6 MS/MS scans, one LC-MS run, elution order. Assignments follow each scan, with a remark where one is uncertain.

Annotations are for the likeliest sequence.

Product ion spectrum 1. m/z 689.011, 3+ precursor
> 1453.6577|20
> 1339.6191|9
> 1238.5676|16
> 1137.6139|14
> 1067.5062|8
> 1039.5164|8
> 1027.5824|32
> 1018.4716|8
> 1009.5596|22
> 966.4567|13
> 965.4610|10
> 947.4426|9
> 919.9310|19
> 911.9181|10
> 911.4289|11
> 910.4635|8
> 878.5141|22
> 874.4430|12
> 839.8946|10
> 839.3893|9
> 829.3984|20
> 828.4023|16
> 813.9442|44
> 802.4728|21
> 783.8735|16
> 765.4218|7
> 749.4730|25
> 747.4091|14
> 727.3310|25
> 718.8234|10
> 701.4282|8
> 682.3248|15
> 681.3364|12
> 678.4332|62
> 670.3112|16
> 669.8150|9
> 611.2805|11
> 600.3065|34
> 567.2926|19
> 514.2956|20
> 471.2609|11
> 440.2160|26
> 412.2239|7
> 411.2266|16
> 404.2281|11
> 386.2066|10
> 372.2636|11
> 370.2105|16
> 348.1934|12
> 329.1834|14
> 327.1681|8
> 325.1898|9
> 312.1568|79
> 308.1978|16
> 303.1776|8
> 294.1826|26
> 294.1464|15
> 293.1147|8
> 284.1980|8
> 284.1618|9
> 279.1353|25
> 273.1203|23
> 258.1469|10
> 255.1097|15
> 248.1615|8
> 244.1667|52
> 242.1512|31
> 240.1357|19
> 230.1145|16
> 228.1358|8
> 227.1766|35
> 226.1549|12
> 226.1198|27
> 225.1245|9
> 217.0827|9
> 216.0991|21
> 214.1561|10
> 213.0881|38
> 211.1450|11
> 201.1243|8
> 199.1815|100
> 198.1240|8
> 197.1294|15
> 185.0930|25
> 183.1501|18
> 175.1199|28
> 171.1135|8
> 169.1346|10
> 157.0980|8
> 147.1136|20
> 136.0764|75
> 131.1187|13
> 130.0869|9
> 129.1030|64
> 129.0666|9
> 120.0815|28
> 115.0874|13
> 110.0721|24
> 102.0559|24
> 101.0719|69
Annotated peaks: 175.12 (y1) | 303.18 (y2) | 404.23 (y3) | 567.29 (y4) | 682.32 (y5) | 829.40 (y6) | 966.46 (y7) | 1067.51 (y8) | 1238.57 (y10) | 1339.62 (y11) | 670.31 (y11²⁺) | 1453.66 (y12) | 727.33 (y12²⁺) | 783.87 (y13²⁺) | 919.93 (y16²⁺) | 227.18 (b2) | 284.20 (b3) | 611.28 (y10-NH3²⁺) | 718.82 (y12-NH3²⁺) | 839.39 (y14-NH3²⁺) | 911.43 (y16-NH3²⁺) | 199.18 (a2) | 240.14 (LGS-H2O internal) | 255.11 (GSQ-H2O internal) | 258.15 (LGS internal) | 273.12 (GSQ internal) | 329.18 (SQI internal) | 386.21 (LGSQ internal) | 101.07 (imm Q) | 110.07 (imm H) | 120.08 (imm F) | 136.08 (imm Y) | 839.89 (y14-NH3²⁺+i)
Ranked matches:
- ILGSQINTGNTHFN[Deamidated]YTQR: possible
- ILGSQINTGN[Deamidated]THFNYTQR: unlikely

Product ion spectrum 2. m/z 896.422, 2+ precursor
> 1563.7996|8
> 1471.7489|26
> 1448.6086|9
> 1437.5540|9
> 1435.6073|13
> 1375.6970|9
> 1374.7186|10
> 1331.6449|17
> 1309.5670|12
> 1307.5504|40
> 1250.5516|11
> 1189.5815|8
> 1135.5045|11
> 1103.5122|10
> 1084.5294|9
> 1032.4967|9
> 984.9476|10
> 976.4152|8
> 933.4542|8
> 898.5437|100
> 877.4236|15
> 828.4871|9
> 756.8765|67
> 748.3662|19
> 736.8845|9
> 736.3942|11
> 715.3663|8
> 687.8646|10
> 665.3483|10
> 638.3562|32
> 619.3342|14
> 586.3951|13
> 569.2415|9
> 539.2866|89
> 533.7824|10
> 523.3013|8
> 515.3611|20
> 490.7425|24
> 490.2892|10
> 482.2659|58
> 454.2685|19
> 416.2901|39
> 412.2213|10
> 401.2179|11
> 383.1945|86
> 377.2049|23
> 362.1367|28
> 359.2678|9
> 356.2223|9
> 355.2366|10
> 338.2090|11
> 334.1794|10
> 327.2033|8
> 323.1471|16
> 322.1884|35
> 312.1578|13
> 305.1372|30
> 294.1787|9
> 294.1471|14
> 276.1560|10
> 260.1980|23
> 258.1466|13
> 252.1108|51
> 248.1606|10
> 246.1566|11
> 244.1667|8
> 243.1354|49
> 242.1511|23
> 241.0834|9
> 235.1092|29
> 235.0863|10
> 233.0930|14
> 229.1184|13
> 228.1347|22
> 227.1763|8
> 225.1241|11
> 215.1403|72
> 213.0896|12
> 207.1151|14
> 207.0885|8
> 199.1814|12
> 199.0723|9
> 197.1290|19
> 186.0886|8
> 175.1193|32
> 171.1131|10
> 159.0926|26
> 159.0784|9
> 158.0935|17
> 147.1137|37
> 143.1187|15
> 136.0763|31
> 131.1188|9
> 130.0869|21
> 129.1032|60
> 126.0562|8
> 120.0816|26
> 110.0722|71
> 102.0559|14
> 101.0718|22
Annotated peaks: 147.11 (y1) | 276.16 (y2) | 377.20 (y3) | 490.29 (y4) | 619.33 (y5) | 748.37 (y6) | 877.42 (y7) | 1135.50 (y9) | 1250.55 (y10) | 1307.55 (y11) | 1435.61 (y12) | 243.14 (b2) | 356.22 (b3) | 129.10 (y1-H2O) | 130.09 (y1-NH3) | 258.15 (y2-H2O) | 225.12 (b2-H2O) | 338.21 (b3-H2O) | 102.06 (a1) | 215.14 (a2) | 101.07 (imm Q)
Ranked matches:
- ELLQGDEEEEELTEK isolated at M+1: confident

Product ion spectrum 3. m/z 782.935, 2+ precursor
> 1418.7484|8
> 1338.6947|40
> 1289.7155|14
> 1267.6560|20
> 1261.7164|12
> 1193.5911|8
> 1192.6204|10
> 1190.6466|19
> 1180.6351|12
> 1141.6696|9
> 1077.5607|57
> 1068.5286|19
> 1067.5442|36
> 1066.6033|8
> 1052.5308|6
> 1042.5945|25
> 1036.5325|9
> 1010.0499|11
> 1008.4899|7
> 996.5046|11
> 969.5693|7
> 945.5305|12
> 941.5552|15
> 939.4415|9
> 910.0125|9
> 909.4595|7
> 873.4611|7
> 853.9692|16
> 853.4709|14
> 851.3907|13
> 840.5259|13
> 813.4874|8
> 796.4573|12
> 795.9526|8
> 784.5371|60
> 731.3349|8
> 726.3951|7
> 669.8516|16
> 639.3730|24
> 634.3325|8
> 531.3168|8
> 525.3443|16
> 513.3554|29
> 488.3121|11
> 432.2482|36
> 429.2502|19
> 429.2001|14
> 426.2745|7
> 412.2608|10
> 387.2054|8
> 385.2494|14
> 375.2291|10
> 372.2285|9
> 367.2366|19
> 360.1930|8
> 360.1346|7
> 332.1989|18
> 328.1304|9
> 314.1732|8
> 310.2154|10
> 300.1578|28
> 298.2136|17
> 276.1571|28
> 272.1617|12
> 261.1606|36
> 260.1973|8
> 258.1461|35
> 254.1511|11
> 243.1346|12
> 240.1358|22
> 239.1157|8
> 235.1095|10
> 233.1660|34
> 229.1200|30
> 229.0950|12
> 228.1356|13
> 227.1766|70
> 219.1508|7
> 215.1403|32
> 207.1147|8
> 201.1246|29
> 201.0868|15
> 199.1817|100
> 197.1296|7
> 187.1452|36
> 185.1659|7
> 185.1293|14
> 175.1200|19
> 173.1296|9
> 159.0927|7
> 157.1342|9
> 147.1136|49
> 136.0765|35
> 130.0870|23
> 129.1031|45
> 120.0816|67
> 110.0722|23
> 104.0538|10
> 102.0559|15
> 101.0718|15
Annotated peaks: 147.11 (y1) | 276.16 (y2) | 375.23 (y3) | 488.31 (y4) | 996.50 (y9) | 1067.54 (y10) | 1180.64 (y11) | 1267.66 (y12) | 634.33 (y12²⁺) | 1338.69 (y13) | 669.85 (y13²⁺) | 726.40 (y14²⁺) | 227.18 (b2) | 298.21 (b3) | 385.25 (b4) | 1077.56 (b11) | 1190.65 (b12) | 1289.72 (b13) | 1418.75 (b14) | 129.10 (y1-H2O) | 130.09 (y1-NH3) | 258.15 (y2-H2O) | 367.24 (b4-H2O) | 199.18 (a2) | 1261.72 (a13) | 254.15 (IAS-H2O internal) | 272.16 (IAS internal) | 102.06 (imm E)
Ranked matches:
- LIASIASNAVDIVEK and a sodium ion in place of a proton (+21.982 Da), position not fixed by the fragments: probable

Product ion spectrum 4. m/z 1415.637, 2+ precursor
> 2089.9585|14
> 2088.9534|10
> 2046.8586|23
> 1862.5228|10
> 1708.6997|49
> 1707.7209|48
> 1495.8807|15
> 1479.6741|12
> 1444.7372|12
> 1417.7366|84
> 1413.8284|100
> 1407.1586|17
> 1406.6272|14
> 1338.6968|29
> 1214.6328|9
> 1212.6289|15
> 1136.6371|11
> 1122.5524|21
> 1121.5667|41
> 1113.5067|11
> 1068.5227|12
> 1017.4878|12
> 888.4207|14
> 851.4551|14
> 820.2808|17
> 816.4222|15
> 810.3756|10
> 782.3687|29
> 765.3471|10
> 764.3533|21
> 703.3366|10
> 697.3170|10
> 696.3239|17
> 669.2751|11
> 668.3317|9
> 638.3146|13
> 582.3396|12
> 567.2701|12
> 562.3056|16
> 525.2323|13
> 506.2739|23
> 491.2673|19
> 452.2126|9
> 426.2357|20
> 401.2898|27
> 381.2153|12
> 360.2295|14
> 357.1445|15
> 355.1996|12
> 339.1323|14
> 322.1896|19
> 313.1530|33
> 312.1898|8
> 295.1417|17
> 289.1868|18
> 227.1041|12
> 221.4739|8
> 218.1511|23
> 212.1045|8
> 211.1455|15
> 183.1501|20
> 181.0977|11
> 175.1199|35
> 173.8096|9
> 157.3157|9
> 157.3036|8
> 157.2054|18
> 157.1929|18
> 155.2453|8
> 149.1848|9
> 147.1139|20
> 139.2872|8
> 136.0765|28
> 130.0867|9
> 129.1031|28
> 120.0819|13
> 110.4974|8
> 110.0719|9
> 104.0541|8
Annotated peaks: 147.11 (y1) | 218.15 (y2) | 289.19 (y3) | 360.23 (y4) | 491.27 (y5) | 562.31 (y6) | 888.42 (y8) | 1017.49 (y9) | 1707.72 (y15) | 2046.86 (y18) | 211.15 (b2) | 312.19 (b3) | 426.24 (b4) | 638.31 (b6) | 782.37 (b8) | 1121.57 (b11) | 129.10 (y1-H2O) | 130.09 (y1-NH3) | 764.35 (b8-H2O) | 765.35 (b8-NH3) | 183.15 (a2) | 295.14 (PTN-H2O internal) | 313.15 (PTN internal) | 355.20 (GSPL internal) | 357.14 (PDGS internal) | 525.23 (PTNPD internal) | 104.05 (imm M) | 136.08 (imm Y)
Ranked matches:
- LPTNPDGSPLEPEMMSDEYYAMAAAK isolated at M+2: confident

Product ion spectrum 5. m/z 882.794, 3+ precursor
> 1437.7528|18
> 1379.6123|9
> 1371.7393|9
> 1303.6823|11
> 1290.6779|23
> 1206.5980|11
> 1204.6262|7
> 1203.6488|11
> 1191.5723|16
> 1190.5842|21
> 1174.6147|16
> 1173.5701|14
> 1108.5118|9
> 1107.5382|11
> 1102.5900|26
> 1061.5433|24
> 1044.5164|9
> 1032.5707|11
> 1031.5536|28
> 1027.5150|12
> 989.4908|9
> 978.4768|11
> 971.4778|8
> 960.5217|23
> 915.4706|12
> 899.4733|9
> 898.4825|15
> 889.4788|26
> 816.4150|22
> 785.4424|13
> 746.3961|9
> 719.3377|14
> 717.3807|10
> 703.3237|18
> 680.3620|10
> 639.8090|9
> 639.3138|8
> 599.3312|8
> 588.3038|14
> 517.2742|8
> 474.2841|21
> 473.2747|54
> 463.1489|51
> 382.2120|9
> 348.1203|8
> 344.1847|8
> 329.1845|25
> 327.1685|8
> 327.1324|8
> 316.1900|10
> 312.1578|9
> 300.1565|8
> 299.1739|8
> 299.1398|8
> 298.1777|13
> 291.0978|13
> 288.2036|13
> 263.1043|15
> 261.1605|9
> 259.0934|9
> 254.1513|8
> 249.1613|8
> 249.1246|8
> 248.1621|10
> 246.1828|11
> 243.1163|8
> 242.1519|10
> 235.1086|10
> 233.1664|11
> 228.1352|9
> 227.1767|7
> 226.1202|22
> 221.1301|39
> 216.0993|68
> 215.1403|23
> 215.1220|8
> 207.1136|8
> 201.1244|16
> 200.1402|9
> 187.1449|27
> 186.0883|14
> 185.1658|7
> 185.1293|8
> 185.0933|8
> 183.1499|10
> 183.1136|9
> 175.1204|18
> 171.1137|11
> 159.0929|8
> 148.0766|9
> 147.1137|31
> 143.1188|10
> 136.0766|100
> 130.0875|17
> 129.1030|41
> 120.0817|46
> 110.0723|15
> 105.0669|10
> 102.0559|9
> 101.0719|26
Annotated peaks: 147.11 (y1) | 248.16 (y2) | 473.27 (y4) | 588.30 (y5) | 703.32 (y6) | 816.42 (y7) | 915.47 (y8) | 1044.52 (y9) | 1173.57 (y10) | 261.16 (b2) | 898.48 (b9) | 1061.54 (b10) | 1174.61 (b11) | 680.36 (b13²⁺) | 129.10 (y1-H2O) | 130.09 (y1-NH3) | 228.14 (y4-H2O²⁺) | 1027.52 (y9-NH3) | 1190.58 (b22-H2O²⁺) | 233.17 (a2) | 299.17 (LQG internal) | 300.16 (GLE internal) | 327.17 (PQT internal) | 101.07 (imm Q) | 102.06 (imm E) | 110.07 (imm H) | 120.08 (imm F) | 136.08 (imm Y)
Ranked matches:
- FLIAHASTGYLQGLEEVLDDPQTK isolated at M+1: confident

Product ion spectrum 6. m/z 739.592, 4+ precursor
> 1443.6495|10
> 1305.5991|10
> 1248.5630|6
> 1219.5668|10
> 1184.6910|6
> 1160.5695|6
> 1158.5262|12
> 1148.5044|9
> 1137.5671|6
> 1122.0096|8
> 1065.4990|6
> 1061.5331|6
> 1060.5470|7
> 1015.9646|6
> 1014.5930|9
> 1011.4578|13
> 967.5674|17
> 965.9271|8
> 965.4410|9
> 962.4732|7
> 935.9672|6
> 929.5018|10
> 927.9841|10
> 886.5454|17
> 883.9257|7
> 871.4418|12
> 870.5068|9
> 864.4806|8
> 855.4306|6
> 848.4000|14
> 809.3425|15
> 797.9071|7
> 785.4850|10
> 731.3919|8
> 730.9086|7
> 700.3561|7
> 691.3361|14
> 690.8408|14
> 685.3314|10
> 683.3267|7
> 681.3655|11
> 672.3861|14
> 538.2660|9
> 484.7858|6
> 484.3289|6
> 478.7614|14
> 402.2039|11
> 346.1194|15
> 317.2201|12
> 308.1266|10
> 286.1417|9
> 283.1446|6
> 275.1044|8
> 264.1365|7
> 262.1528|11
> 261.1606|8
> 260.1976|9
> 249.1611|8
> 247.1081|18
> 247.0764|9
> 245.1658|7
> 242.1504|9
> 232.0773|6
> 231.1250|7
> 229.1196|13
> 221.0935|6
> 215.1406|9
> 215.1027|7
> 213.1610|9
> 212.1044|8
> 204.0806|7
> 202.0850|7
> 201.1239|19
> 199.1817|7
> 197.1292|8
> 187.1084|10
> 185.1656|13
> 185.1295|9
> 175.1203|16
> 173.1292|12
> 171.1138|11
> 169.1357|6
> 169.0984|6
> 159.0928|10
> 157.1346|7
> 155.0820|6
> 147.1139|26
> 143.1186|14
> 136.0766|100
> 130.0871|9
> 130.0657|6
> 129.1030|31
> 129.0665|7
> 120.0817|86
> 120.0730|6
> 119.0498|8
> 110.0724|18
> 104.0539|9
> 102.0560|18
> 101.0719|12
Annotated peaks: 175.12 (y1) | 262.15 (y2) | 538.27 (y4) | 685.33 (y5) | 848.40 (y6) | 1011.46 (y7) | 1158.53 (y8) | 1305.60 (y9) | 965.44 (y14²⁺) | 1122.01 (y17²⁺) | 275.10 (b2-NH3) | 809.34 (b7-H2O) | 101.07 (a1) | 264.14 (a2) | 308.13 (YSG internal) | 102.06 (imm E) | 110.07 (imm H) | 120.08 (imm F) | 136.08 (imm Y)
Ranked matches:
- QYSGYLDVVDEDKHFFYYFFESR isolated at M+1: probable

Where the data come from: Organism of origin: Candida albicans. Experimental condition: material: isolated mitochondria; extract: FASP trypsin digest. The proteins underwent trypsin digestion. Spectra were acquired by HCD fragmentation; the instrument was LTQ Orbitrap Elite.